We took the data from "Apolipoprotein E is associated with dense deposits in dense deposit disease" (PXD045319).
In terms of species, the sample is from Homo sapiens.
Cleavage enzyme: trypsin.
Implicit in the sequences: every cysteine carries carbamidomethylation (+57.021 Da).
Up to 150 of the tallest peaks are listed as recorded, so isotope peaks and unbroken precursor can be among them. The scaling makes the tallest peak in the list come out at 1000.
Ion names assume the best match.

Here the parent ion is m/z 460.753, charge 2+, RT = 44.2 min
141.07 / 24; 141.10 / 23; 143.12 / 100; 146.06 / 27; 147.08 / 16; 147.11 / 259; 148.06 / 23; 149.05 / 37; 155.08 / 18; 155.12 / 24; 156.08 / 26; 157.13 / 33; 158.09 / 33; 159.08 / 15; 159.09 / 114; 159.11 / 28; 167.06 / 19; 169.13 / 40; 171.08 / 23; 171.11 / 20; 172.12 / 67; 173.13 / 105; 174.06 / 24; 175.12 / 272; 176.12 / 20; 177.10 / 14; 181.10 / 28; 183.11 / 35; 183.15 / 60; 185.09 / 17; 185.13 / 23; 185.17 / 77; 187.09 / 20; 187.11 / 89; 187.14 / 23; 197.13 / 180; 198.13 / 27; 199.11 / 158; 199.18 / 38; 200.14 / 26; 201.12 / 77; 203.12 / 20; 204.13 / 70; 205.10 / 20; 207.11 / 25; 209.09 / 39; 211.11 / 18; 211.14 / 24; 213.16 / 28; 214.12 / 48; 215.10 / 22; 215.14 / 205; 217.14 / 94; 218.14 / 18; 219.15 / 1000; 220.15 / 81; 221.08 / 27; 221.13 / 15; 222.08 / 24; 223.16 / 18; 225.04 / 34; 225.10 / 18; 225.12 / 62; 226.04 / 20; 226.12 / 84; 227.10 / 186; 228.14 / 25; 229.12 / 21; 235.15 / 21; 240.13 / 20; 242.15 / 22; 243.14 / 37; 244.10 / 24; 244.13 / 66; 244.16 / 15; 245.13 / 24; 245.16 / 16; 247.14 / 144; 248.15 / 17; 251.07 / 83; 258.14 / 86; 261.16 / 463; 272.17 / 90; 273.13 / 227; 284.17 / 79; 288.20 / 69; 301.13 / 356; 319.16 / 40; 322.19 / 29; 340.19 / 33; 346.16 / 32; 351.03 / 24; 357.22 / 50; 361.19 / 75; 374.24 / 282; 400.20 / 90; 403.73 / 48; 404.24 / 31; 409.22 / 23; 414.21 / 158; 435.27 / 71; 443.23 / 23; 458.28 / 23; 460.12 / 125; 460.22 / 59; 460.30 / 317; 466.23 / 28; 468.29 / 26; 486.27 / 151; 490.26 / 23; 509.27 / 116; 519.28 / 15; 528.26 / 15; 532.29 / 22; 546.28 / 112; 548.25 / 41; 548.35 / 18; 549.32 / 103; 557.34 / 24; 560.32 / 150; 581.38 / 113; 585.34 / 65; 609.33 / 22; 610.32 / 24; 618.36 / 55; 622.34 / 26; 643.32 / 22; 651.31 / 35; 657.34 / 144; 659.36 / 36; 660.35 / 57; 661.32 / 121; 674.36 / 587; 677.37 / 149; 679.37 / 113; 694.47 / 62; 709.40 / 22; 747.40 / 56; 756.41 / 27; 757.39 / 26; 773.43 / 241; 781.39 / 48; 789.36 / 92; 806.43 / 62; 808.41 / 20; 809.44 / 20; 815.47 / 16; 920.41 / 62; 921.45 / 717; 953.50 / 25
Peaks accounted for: 147.11 is y1+ +K, 261.16 is y2+ +N, 374.24 is y3+ +I, 560.32 is y4+ +W, 674.36 is y5+ +N, 773.43 is y6+ +V, 247.14 is b2+ +FV, 361.19 is b3+ +N, 660.35 is b5+ +WI, 244.13 is y2-NH3+, 657.34 is y5-NH3+, 756.41 is y6-NH3+, 643.32 is b5-NH3+, 219.15 is a2+, 400.20 is internal-VNW, 414.21 is internal-NWI, 159.09 is imm W, 220.15 is a2+ iso1, 245.13 is y2-NH3+ iso1, 248.15 is b2+ iso1
Sequence: FVNWINK (very high)
Molecular formula: C45H65N11O10
Theoretical neutral mass: 919.4916 Da
Share of listed intensity explained: 34%
Bond coverage: 6 of 6
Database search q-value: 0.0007
Observed mass: 919.491 Da